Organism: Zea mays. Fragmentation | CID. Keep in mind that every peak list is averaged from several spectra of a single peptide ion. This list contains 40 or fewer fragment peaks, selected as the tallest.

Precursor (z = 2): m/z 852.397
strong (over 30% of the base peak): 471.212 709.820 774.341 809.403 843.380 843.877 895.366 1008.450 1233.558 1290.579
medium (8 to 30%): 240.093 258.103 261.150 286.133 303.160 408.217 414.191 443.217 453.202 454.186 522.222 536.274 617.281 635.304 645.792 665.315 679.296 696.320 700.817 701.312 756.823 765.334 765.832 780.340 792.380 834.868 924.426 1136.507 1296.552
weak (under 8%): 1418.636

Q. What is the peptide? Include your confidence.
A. GVEQGPQIDDEQFNK (prob. 99%)

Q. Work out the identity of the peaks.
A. [(895.37, "y7"), (709.82, "y12²⁺"), (774.34, "y13²⁺"), (1290.58, "y11"), (843.88, "precursor-NH3²⁺"), (1233.56, "y10"), (809.40, "b8"), (471.21, "b5"), (1008.45, "y8"), (843.38, "precursor-H2O²⁺"), (617.28, "y10²⁺"), (414.19, "b4"), (780.34, "y6"), (408.22, "y3"), (645.79, "y11²⁺"), (696.32, "b7"), (665.32, "y5"), (536.27, "y4"), (765.83, "y13-NH3²⁺"), (701.31, "y12-NH3²⁺"), (286.13, "b3"), (700.82, "y12-H2O²⁺"), (454.19, "b5-NH3"), (261.15, "y2"), (258.10, "int. EQ"), (792.38, "b8-NH3"), (765.33, "y13-H2O²⁺"), (924.43, "b9"), (240.09, "int. EQ-H2O"), (443.22, "a5"), (1296.55, "b12"), (679.30, "b7-NH3"), (1136.51, "y9"), (453.20, "b5-H2O"), (1418.64, "y12")]

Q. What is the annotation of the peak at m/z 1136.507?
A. The annotation at m/z 1136.507 is y9, which stands for the last 9 residues (QIDDEQFNK), charge 1+.

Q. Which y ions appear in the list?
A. y2, y3, y4, y5, y6, y7, y8, y9, y10, y11, y12 and y13.

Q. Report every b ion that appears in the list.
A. b3, b4, b5, b7, b8, b9 and b12.